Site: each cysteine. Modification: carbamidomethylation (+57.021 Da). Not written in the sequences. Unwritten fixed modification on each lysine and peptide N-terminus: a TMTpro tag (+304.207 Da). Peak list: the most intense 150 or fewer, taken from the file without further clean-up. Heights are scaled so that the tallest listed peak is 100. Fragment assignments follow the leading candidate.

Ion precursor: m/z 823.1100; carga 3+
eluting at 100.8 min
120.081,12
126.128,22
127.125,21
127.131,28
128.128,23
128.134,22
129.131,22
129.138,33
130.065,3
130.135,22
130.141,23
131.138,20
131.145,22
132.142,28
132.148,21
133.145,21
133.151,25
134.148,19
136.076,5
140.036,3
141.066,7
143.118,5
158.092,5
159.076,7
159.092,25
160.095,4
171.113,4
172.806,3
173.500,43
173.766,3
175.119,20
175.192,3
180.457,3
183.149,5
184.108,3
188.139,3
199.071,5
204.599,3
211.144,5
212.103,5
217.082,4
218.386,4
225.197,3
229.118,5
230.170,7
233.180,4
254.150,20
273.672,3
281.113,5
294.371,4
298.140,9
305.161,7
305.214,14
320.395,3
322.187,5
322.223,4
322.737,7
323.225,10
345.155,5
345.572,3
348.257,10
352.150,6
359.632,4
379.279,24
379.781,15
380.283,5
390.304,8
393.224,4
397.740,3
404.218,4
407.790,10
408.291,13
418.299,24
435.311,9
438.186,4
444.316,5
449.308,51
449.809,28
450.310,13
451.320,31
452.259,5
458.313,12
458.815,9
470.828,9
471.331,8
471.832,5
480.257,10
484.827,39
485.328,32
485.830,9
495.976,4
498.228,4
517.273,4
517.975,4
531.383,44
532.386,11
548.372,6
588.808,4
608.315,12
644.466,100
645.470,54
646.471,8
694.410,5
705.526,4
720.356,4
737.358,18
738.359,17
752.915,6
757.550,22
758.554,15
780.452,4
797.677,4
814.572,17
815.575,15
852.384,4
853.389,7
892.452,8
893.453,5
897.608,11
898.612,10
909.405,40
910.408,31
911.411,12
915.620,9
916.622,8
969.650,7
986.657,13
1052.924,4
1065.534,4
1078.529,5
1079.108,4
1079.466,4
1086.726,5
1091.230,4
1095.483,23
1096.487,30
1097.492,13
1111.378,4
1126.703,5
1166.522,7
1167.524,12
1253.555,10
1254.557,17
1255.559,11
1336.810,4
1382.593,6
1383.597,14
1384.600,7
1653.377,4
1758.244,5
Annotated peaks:
175.12: y1 +R
322.19: y2 +F
393.22: y3 +A
480.26: y4 +S
608.32: y5 +Q
737.36: y6 +E
852.38: y7 +D
909.41: y8 +G
1095.48: y9 +W
1166.52: y10 +A
1253.56: y11 +S
1382.59: y12 +E
418.30: b1 +I
531.38: b2 +L
644.47: b3 +L
757.55: b4 +L
814.57: b5 +G
915.62: b6 +T
986.66: b7 +A
158.09: y1-NH3
305.16: y2-NH3
897.61: b6-H2O
390.30: a1
141.07: GT-H2O internal
143.12: LG-CO internal
159.08: GT internal
171.11: LG internal
199.07: ES-H2O internal
217.08: ES internal
229.12: VE internal
345.16: SAW internal
120.08: imm. F
159.09: imm. W
305.21: tag ion
126.13: tag reporter
127.13: tag reporter
127.13: tag reporter
128.13: tag reporter
128.13: tag reporter
129.13: tag reporter
129.14: tag reporter
130.14: tag reporter
130.14: tag reporter
131.14: tag reporter
131.15: tag reporter
132.14: tag reporter
132.15: tag reporter
133.15: tag reporter
133.15: tag reporter
134.15: tag reporter
160.10: imm. W iso1
532.39: b2 iso1
645.47: b3 iso1
646.47: b3 iso2
738.36: y6 iso1
758.55: b4 iso1
815.58: b5 iso1
898.61: b6-H2O iso1
910.41: y8 iso1
911.41: y8 iso2
916.62: b6 iso1
1096.49: y9 iso1
1097.49: y9 iso2
Top hit: ILLLGTAVESAWGDEQSAFR (99%)
PTMs: only the fixed ones | Formula: C105[13C]7H176N26[15N]2O34 | Monoisotopic mass: 2466.3079 Da | From protein: Gap junction alpha-1 protein (Gja1, P08050) | Residues: 34-53 | Protein's organism: Rattus norvegicus | Order not shown by the fragments: none

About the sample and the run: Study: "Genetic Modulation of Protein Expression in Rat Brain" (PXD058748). Biological source: Rattus norvegicus. Recorded for this sample: material: whole brain. Proteins were cut into peptides with trypsin. The measurements used Orbitrap Fusion as the mass spectrometer and HCD for fragmentation.